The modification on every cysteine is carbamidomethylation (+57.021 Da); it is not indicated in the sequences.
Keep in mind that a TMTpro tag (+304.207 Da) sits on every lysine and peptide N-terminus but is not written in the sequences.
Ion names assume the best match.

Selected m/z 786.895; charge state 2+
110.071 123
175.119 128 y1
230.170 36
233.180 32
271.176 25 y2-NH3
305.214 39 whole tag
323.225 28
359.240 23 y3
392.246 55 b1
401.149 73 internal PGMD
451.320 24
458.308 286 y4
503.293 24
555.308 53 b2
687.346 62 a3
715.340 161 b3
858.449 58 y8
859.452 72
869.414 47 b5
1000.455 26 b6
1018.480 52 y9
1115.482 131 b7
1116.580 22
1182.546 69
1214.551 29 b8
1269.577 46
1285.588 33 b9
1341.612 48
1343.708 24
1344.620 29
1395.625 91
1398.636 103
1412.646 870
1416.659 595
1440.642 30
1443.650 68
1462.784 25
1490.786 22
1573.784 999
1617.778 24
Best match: SYCPGMDVALR
Confidence: almost certain
Formula: C61[13C]7H110N16[15N]2O20S2; Calculated mass: 1571.7761 Da; Cleavages seen: 9 of 10; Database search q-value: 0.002; Organism: Rattus norvegicus; Neutral mass: 1571.775 Da; Specificity: one end was not made by the enzyme; Stretches of unproven order: P4-G5

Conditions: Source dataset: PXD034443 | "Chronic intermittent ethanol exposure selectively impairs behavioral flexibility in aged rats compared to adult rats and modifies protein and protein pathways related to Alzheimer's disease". The specimen is from Rattus norvegicus. Experimental condition: material: hippocampus; time: aged (70 weeks old at start); tmt mix: ethanol gavage and water gavage rats; fraction: 24. Proteolysis: trypsin. The experiment used Q Exactive HF as its mass spectrometer.